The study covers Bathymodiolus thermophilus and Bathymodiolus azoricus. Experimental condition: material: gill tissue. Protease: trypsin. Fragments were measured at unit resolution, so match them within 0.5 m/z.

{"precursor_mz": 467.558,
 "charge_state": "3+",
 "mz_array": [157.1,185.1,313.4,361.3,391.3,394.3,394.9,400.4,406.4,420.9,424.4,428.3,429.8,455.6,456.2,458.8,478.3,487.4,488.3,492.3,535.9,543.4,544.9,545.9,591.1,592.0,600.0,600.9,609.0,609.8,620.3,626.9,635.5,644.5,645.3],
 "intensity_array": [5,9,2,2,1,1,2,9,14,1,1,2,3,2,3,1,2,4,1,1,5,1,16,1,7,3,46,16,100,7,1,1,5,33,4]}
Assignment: LAQDDHTGASMVR
How sure: confident, 99%
Elemental formula: C56H93N19O21S | Explained intensity: 79% | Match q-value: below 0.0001 | Precursor neutral mass: 1399.652 Da | Order not fixed by the main ion series: H6-A9, S10-R13
Peak assignments: y8++ (429.8), y9++ (487.4), y10++ (544.9), y11++ (609.0), y11+++ (406.4), y12++ (644.5), b2 (185.1), b4 (428.3), b9++ (455.6), y10-H2O++ (535.9), y11-H2O++ (600.0), y12-H2O++ (635.5), a4 or y11-H2O+++ (400.4)